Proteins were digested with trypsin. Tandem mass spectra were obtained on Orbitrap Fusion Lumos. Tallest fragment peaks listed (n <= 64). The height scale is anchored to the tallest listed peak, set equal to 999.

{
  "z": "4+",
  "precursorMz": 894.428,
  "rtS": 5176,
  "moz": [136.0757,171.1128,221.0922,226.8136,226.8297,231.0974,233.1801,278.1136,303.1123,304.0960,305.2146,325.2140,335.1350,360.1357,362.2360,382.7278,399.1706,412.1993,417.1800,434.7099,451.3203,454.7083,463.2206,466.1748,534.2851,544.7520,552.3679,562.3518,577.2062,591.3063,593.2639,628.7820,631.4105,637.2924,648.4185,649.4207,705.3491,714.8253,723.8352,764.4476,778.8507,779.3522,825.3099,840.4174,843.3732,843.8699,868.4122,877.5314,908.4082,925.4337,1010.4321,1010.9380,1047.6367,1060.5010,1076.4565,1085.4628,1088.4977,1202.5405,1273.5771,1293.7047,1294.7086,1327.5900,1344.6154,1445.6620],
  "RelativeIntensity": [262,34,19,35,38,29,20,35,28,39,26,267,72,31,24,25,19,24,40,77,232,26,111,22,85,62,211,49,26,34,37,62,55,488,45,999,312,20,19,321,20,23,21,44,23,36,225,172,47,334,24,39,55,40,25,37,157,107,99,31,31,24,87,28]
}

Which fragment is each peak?
y1 +K(+304.21) (451.32), y2 +T (552.37), y3 +P (649.42), y3^2 (325.21), y4 +D (764.45), y4^2 (382.73), y5 +L (877.53), y7 +GI (1047.64), y9 +DM (1293.70), b1 +(+304.21)-G (362.24), b3 +GD (534.29), b4 +G (591.31), b5 +N (705.35), b6 +Y (868.41), b7 +G (925.43), b8 +Y (1088.50), b9 +N (1202.54), b10 +A (1273.58), b11 +A (1344.62), b12 +T (1445.66), y3-H2O (631.41), b7-NH3 (908.41), b11-NH3 (1327.59), a6 (840.42), a8 (1060.50), int(GI) (171.11), int(YG) (221.09), int(TE) (231.10), int(NY) (278.11), int(GNM) (303.11), int(DMG) (304.10), int(GNY) (335.14), int(IDMG) (417.18), int(YGNM) (466.17), imm Y (136.08), cleaved tag (305.21), y9 13C (1294.71)

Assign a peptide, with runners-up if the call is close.
  (+304.21)-GGDGNYGYNAATEEYGNMIDMGILDPTK(+304.21) (0.99)

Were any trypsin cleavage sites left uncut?
Zero missed sites.

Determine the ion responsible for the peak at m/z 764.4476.
The annotation at m/z 764.4476 is y4, which stands for the last 4 residues (DPTK), charge 1+.

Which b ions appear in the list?
b1, b3, b4, b5, b6, b7, b8, b9, b10, b11 and b12.

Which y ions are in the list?
y1, y2, y3, y4, y5, y7 and y9.